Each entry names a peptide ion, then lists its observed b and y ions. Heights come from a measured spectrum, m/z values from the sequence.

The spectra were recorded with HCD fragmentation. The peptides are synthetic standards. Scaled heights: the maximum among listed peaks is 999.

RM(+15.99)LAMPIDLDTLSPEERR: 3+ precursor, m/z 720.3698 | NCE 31
166.114 333 y(2)++
175.119 208 y(1)+
230.635 208 y(3)++
331.220 83 y(2)+
343.683 83 y(5)++
387.199 125 y(6)++
443.741 83 y(7)++
494.265 999 y(8)++
551.778 42 y(9)++
608.320 749 y(10)++
619.305 250 b(5)+
637.318 42 b(11)++
686.358 125 y(5)+
770.902 83 y(13)++
773.390 125 y(6)+
829.442 42 b(7)+
928.483 83 y(16)++
944.469 208 b(8)+
987.522 42 y(8)+
1002.000 42 y(17)++
1172.580 125 b(10)+

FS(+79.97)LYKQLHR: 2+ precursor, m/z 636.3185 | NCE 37
175.119 549 y(1)+
312.178 330 y(2)+
341.211 150 y(5)++
422.743 170 y(6)++
425.262 420 y(3)+
479.285 40 y(7)++
553.320 999 y(4)+
681.415 889 y(5)+
844.479 779 y(6)+
957.563 60 y(7)+

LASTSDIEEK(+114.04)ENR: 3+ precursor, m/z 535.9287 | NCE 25
175.119 40 y(1)+
185.128 320 b(2)+
272.160 20 b(3)+
289.162 60 y(2)+
330.675 20 y(4)++
395.196 20 y(5)++
418.204 70 y(3)+
459.717 30 y(6)++
516.259 70 y(7)++
573.773 30 y(8)++
575.267 40 b(6)+
617.289 160 y(9)++
659.312 30 b(11)++
660.342 90 y(4)+
667.813 110 y(10)++
688.351 20 b(7)+
711.329 999 y(11)++
746.847 420 y(12)++
789.385 100 y(5)+
817.394 10 b(8)+
918.428 180 y(6)+
1031.512 40 y(7)+
1146.539 30 y(8)+
1233.571 30 y(9)+

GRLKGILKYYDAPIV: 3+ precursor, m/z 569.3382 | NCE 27
118.086 130 y(1)+
231.170 10 y(2)+
328.223 70 y(3)+
369.753 10 b(7)++
455.309 10 b(4)+
515.332 20 b(9)++
596.864 50 b(10)++
625.414 20 b(6)+
654.377 40 b(11)++
689.896 999 b(12)++
690.400 639 y(12)++
738.422 60 b(13)++
794.964 350 b(14)++

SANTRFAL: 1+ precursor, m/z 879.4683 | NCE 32
159.076 120 b(2)+
273.119 190 b(3)+
350.207 40 y(3)+
374.167 280 b(4)+
506.309 130 y(4)+
530.268 999 b(5)+
607.356 180 y(5)+
677.337 250 b(6)+
721.399 50 y(6)+
748.374 310 b(7)+
792.436 50 y(7)+

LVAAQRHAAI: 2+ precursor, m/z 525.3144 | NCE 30
132.102 562 y(1)+
203.139 640 y(2)+
213.160 328 b(2)+
284.197 172 b(3)+
388.730 265 b(7)++
419.238 562 y(8)++
424.248 515 b(8)++
459.767 375 b(9)++
468.772 281 y(9)++
695.395 187 y(6)+
766.432 187 y(7)+
837.469 999 y(8)+

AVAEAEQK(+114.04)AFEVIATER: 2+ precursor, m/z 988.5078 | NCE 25
171.113 110 b(2)+
175.119 130 y(1)+
242.150 100 b(3)+
304.162 120 y(2)+
371.193 190 b(4)+
405.209 340 y(3)+
442.230 150 b(5)+
476.246 739 y(4)+
571.272 230 b(6)+
589.330 509 y(5)+
688.399 260 y(6)+
699.331 130 b(7)+
767.897 60 y(12)++
786.407 100 b(14)++
803.415 220 y(13)++
817.441 390 y(7)+
867.936 250 y(14)++
903.455 599 y(15)++
941.469 340 b(8)+
964.510 579 y(8)+
1012.506 260 b(9)+
1035.547 999 y(9)+
1159.574 130 b(10)+
1277.685 360 y(10)+
1288.617 160 b(11)+
1387.685 140 b(12)+
1405.743 260 y(11)+
1500.769 160 b(13)+
1534.786 230 y(12)+
1571.806 70 b(14)+
1605.823 110 y(13)+

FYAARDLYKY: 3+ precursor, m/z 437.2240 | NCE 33
182.081 853 y(1)+
310.176 887 y(2)+
311.139 180 b(2)+
464.748 101 y(7)++
473.239 67 y(3)+
500.267 999 y(8)++
581.798 326 y(9)++
724.341 90 b(6)+
928.489 157 y(7)+
999.526 202 y(8)+